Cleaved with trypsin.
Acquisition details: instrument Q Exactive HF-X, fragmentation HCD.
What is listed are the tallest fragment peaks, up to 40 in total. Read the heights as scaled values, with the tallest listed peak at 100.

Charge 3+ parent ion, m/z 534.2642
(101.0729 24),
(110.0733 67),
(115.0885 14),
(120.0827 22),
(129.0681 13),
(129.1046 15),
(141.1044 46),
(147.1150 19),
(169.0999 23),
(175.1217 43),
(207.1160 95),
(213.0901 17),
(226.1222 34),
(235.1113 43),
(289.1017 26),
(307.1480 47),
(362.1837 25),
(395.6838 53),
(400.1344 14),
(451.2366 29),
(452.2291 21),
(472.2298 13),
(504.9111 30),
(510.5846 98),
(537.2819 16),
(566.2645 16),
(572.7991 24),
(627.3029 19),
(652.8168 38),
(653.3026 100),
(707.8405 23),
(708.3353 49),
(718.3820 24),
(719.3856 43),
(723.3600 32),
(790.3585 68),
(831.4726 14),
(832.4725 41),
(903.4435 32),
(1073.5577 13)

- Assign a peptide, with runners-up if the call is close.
  APQC[Carbamidomethyl]AGIIHSDFER (high)

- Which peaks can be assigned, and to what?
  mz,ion
101.07,immonium Q
110.07,immonium H
120.08,immonium F
129.07,int AG
141.10,a(2)
169.10,b(2)
175.12,y(1)
226.12,y(3) 2+
289.10,int QC[Carbamidomethyl]
395.68,y(6) 2+
451.24,y(3)
452.23,y(7) 2+
510.58,y(13) 3+
537.28,y(9) 2+
566.26,y(4)
572.80,y(10) 2+
627.30,int PQC[Carbamidomethyl]AGI
652.82,y(11) 2+
653.30,y(5)
707.84,y(12)-H2O 2+
708.34,y(12)-NH3 2+
790.36,y(6)
903.44,y(7)
1073.56,y(9)